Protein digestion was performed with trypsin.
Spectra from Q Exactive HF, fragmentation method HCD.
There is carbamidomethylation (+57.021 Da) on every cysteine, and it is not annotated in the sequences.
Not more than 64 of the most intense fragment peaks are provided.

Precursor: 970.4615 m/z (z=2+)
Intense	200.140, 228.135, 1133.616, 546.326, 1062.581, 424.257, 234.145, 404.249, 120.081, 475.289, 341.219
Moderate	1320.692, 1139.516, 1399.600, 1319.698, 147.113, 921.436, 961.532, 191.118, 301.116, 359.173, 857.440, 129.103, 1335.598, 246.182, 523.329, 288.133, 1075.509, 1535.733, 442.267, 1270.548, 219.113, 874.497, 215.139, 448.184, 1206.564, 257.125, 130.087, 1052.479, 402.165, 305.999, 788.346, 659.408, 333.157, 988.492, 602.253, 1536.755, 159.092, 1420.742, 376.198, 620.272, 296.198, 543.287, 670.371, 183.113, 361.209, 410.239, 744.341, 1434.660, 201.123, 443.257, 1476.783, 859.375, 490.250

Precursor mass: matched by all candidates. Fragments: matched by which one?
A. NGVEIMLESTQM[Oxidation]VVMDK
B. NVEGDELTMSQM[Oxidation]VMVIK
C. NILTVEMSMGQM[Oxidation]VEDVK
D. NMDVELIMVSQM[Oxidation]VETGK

The peptide is NILTVEMSMGQM[Oxidation]VEDVK (C). Compare the matched b and y ions: 1 for A, 1 for B, 12 for C and 1 for D.

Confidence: almost certain
Assigned peaks:
147.113 → y1
246.182 → y2
361.209 → y3
490.250 → y4
921.436 → y8
1052.479 → y9
1139.516 → y10
1270.548 → y11
1399.600 → y12
228.135 → b2
341.219 → b3
442.267 → b4
129.103 → y1-H2O
130.087 → y1-NH3
857.440 → y8-CH4SO
1075.509 → y10-CH4SO
1335.598 → y12-CH4SO
1434.660 → y13-CH4SO
424.257 → b4-H2O
523.329 → b5-H2O
200.140 → a2
Likely co-fragmented peptide: AFGGADTWATSNTIAAGISK, 2+, precursor 969.98. Ions: b2 219.113, y2 234.145, b4 333.157, y4 404.249, y5 475.289, y6 546.326, b7 620.272, y7 659.408, y9 874.497, y10 961.532, y11 1062.581, y12 1133.616, y13 1319.698, y14 1420.742